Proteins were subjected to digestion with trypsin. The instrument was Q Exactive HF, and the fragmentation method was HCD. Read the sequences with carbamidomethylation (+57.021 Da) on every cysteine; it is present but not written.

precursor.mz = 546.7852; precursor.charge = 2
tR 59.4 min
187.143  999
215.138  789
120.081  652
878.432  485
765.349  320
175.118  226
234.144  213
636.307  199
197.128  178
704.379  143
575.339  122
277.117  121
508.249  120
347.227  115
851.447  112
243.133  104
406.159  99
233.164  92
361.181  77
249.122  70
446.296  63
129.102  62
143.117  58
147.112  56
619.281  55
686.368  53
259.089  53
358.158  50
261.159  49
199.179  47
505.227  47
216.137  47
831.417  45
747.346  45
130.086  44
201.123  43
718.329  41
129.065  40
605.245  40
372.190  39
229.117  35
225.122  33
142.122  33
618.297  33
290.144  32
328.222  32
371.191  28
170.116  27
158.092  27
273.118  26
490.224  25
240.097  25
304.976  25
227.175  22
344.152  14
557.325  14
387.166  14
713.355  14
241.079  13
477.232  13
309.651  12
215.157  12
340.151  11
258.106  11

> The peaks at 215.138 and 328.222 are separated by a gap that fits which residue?
Observed difference: 113.084. Matching residue: leucine or isoleucine (L/I). Residue mass: 113.084.

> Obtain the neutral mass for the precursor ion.
1091.556 Da, which is the difference m/z − 1.00728 multiplied by 2.

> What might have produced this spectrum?
TLLEQFADR (0.99)

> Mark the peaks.
120.081: immonium F | 158.092: y1-NH3 | 175.118: y1 | 187.143: a2 | 197.128: b2-H2O | 199.179: LL-CO internal | 215.138: b2 | 225.122: LE-H2O internal | 227.175: LL internal | 240.097: EQ-H2O internal | 243.133: LE internal | 258.106: EQ internal | 273.118: y2-NH3 | 290.144: y2 | 309.651: y5-H2O++ | 328.222: b3 | 344.152: y3-NH3 | 361.181: y3 | 371.191: LEQ internal | 508.249: y4 | 618.297: y5-H2O | 619.281: y5-NH3 | 636.307: y5 | 765.349: y6 | 878.432: y7

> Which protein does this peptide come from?
Ubiquitin carboxyl-terminal hydrolase 28 (Usp28, Q5I043), residues 819 to 827.

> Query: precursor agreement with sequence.
The mass error is -4.8 ppm, as the calculated m/z is 546.7878.

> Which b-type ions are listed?
b2 and b3.